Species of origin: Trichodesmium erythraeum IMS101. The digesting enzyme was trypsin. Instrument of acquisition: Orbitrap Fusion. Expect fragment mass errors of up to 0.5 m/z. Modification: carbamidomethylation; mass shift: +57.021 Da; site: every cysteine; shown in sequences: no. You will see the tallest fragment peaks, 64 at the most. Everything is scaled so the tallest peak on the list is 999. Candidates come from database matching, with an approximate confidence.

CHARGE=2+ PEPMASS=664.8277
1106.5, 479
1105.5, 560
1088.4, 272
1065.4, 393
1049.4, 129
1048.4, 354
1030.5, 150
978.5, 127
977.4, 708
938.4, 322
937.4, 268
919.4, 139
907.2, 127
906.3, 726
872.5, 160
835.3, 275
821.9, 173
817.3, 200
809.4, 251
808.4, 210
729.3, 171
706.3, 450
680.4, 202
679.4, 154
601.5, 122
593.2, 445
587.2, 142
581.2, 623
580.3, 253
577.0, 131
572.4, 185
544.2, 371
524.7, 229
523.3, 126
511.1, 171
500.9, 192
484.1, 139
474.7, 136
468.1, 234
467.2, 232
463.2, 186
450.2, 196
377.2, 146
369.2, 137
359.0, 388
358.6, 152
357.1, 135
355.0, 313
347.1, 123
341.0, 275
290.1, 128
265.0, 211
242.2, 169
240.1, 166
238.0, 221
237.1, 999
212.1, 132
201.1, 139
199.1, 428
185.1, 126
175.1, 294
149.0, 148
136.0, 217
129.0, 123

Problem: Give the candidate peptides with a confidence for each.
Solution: TYQQEVIYER
Match confidence: near certain, 99%
Lower-ranked matches: none in contention

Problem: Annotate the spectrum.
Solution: 237.1 is a2 | 175.1 is y1 | 580.3 is y4 | 467.2 is y3 | 136.0 is Y immonium | 265.0 is b2 | 808.4 is y6 | 450.2 is y3-NH3 | 679.4 is y5 | 919.4 is y7-NH3